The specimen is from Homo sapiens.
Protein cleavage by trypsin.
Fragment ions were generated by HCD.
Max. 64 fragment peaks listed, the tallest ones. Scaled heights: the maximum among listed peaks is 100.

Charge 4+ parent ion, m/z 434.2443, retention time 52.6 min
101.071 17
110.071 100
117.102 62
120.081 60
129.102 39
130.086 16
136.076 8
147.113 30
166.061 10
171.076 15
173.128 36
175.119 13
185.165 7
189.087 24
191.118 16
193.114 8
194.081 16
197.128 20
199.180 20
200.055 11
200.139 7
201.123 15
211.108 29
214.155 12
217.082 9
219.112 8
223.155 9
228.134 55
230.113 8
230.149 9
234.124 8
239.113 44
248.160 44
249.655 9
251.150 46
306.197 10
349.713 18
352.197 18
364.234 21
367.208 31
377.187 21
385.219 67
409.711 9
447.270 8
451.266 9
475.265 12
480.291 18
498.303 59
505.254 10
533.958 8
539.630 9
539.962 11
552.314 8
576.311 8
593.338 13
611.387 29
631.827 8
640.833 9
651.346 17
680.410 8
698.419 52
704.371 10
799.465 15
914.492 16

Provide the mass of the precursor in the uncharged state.
From (m/z − 1.00728) × 4 we get 1732.948 Da.

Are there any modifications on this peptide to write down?
Yes. Present: deamidation on N8.

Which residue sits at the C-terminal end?
Lysine, written K.

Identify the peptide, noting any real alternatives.
VQLLHTQN(+0.98)TSLIHTK
Est. probability: 95%

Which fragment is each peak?
y1+ 147.113
y2+ 248.160
y3+ 385.219
y3++ 193.114
y4+ 498.303
y4++ 249.655
y5+ 611.387
y5++ 306.197
y6+ 698.419
y6++ 349.713
y7+ 799.465
y8+ 914.492
y11++ 640.833
b2+ 228.134
y1-H2O+ 129.102
y1-NH3+ 130.086
y2-H2O+ 230.149
y3-H2O+ 367.208
y4-H2O+ 480.291
y6-H2O+ 680.410
y11-H2O++ 631.827
b2-NH3+ 211.108
a2+ 200.139
int TS-H2O 171.076
int SL-CO 173.128
int TS 189.087
int SL 201.123
int N(+0.98)T 217.082
int LH-CO 223.155
int TQ 230.113
int HT 239.113
int LH 251.150
int LHT 352.197
int LLH 364.234
int SLIH 451.266
imm Q 101.071
imm H 110.071